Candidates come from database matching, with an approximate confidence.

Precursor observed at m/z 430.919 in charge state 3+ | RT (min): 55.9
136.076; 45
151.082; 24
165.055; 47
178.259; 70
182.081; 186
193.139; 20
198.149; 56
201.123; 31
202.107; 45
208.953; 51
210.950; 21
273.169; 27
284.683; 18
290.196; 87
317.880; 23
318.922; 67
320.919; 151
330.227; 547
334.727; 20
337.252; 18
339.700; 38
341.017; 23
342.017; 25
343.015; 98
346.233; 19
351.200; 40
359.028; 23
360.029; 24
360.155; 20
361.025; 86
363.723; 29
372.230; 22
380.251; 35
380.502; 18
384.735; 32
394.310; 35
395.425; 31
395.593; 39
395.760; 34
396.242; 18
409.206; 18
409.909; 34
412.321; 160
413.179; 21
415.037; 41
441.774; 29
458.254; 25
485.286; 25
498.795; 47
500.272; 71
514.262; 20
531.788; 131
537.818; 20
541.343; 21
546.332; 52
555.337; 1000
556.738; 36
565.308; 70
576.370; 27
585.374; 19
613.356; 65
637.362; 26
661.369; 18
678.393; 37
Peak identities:
136.076,Y immonium
182.081,y1
339.700,y5++
363.723,b6++
396.242,y6++
409.206,y3
441.774,b7++
498.795,b8++
500.272,b4
546.332,b9-H2O++
555.337,b9++
565.308,y4
613.356,b5
661.369,y5-NH3
678.393,y5
Sequence: KEIEILRNLY (confidence 0.98)
Intensity explained: 40% | Bond coverage: 6 of 9 | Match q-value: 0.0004 | Taxon: Homo sapiens | Precursor neutral mass: 1289.735 Da

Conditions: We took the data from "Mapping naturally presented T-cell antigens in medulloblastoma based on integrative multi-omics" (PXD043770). Source species: Homo sapiens. No protease digestion was performed before the peptides were measured. Run on Orbitrap Fusion Lumos, fragmented with CID.